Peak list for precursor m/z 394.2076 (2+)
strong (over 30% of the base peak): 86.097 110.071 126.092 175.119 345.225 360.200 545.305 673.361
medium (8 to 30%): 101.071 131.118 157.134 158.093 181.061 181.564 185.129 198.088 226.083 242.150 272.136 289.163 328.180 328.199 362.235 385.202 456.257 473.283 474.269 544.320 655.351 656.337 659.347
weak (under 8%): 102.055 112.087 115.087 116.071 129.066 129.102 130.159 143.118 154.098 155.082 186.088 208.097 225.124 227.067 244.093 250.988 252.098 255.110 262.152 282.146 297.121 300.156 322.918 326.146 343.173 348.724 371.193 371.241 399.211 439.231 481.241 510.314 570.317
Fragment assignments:
175.119  y1
289.163  y2
360.200  y3
473.283  y4
544.320  y5
659.347  y6
244.093  b2
158.093  y1-NH3
272.136  y2-NH3
343.173  y3-NH3
456.257  y4-NH3
226.083  b2-H2O
227.067  b2-NH3
297.121  b3-H2O
481.241  b5-H2O
101.071  a1
385.202  prec-H2O++
157.134  AL-CO internal
185.129  AL internal
186.088  AN internal
300.156  DAL internal
371.193  DALA internal
86.097  imm L/I
112.087  imm R-NH3
Candidate: QDALANR (prob. 99%)
Modified residues: none; Precursor error: +2.8 ppm; Intensity explained: 47%; Protein's organism: Saccharomyces cerevisiae; Observed mass: 786.401 Da; Residues the ladder does not order: none

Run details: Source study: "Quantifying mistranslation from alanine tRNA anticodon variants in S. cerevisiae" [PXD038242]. Species: Saccharomyces cerevisiae. Proteins were proteolysed with trypsin. Measured on Orbitrap Eclipse (HCD).